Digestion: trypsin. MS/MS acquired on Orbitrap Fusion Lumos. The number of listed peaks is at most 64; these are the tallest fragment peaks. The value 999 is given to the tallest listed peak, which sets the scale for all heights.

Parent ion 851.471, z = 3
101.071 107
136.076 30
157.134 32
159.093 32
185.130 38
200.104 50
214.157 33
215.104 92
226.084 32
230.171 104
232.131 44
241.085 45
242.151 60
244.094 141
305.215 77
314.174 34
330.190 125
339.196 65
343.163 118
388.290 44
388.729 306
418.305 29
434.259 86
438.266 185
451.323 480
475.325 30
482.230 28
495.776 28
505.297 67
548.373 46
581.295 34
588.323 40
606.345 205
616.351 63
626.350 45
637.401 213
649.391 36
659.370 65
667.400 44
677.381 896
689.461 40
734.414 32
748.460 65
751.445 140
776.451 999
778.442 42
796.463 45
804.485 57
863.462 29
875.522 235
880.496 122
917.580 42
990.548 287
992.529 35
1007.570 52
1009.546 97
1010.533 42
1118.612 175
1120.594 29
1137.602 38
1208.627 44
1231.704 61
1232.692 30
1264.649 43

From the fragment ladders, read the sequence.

The 3+ precursor at m/z 851.471 corresponds to a neutral mass of 2551.391 Da.

y series, C-terminal residue first, counted from water plus a proton (19.018):
y1 451.323: +432.305 = K(+304.21)
y2 637.401: +186.078 = W
y3 751.445: +114.044 = N
y4 880.496: +129.051 = E
y6 1137.602: +257.106 = a gap that fits A + W, or E + Q (order open)
y7 1208.627: +71.025 = A
Remaining mass between the last y ion and MH+: 1343.77 = an open gap

b ions: N-terminus first, starting mass one proton (1.007):
b1 434.259: +433.252 = E with the terminal +304.21
b2 505.297: +71.038 = A
b3 606.345: +101.048 = T
b4 677.381: +71.036 = A
b5 776.451: +99.070 = V
b6 875.522: +99.071 = V
b7 990.548: +115.026 = D
b8 1118.612: +128.064 = Q
b9 1231.704: +113.092 = L/I

b 1231.704 plus y 1208.627 differs from the neutral mass plus two protons by 113.07 = L/I

The steps fix [TMTpro]-EATAVVDQLLA[257.106 Da]ENWK[TMTpro], where a mass stands for residues that they leave open. Mass does not tell L from I, so L stands for either.

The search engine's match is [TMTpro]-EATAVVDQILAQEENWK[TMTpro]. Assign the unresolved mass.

257.106: QE, 257.101 by calculation
Its calculated mass is 2551.378 Da, and the precursor gives 2551.391.

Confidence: high
Peak labels: 451.323 (y1), 637.401 (y2), 751.445 (y3), 880.496 (y4), 1137.602 (y6), 1208.627 (y7), 434.259 (b1), 505.297 (b2), 606.345 (b3), 677.381 (b4), 776.451 (b5), 875.522 (b6), 990.548 (b7), 1118.612 (b8), 1231.704 (b9), 734.414 (y3-NH3), 863.462 (y4-NH3), 659.370 (b4-H2O), 649.391 (a4), 748.460 (a5), 157.134 (int(LA-CO)), 185.130 (int(LA)), 200.104 (int(AQ)), 214.157 (int(QI-CO)), 215.104 (int(VD)), 242.151 (int(QI)), 244.094 (int(DQ)), 314.174 (int(VVD)), 343.163 (int(VDQ)), 101.071 (Q immonium), 159.093 (W immonium), 305.215 (tag ion)